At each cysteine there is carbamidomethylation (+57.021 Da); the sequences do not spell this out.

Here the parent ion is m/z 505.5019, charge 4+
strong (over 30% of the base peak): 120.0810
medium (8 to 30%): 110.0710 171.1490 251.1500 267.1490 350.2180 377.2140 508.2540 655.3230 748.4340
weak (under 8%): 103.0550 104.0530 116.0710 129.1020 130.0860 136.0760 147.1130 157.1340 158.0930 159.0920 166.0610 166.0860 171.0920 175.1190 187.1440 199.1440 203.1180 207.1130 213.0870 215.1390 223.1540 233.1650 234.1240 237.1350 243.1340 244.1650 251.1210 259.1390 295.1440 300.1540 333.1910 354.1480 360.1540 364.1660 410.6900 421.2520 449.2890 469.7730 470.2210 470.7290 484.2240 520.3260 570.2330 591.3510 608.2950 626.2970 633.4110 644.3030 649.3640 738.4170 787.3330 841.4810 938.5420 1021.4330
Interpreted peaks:
m/z 175.1190: y1
m/z 377.2140: y3
m/z 508.2540: y4
m/z 655.3230: y5
m/z 251.1500: b2
m/z 608.2950: b5
m/z 410.6900: b7^2
m/z 484.2240: b8^2
m/z 626.2970: b11^2
m/z 158.0930: y1-17
m/z 259.1390: y2-17
m/z 223.1540: a2
m/z 213.0870: internal PD
m/z 360.1540: internal PDF
m/z 644.3030: internal PDFLNG
m/z 104.0530: imm M
m/z 110.0710: imm H
m/z 120.0810: imm F
m/z 136.0760: imm Y
Sequence: LHYGHPDFLNGIFMTTR
Confidence: 99%
Other possibilities: none
Mods: none
Formula: C93H135N25O24S
Calculated monoisotopic mass: 2017.9833 Da
Intensity explained: 55%
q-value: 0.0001
Protein's organism: Neurospora crassa
Measured neutral mass: 2017.978 Da
Order not shown by the fragments: L1-H2, Y3-H5, P6-D7, L9-G11

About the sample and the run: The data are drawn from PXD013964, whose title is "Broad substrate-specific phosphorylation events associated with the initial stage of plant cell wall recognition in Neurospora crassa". The material is from Neurospora crassa. Sample conditions: strain: FGSC 2489; genotype: wild type; medium: Vogel's salts, pre-grown on 2% sucrose; treatment: glucomannodextrins; dose: 2 mM; time: 2 minute. The digest was prepared with trypsin. Spectra were acquired on Q Exactive.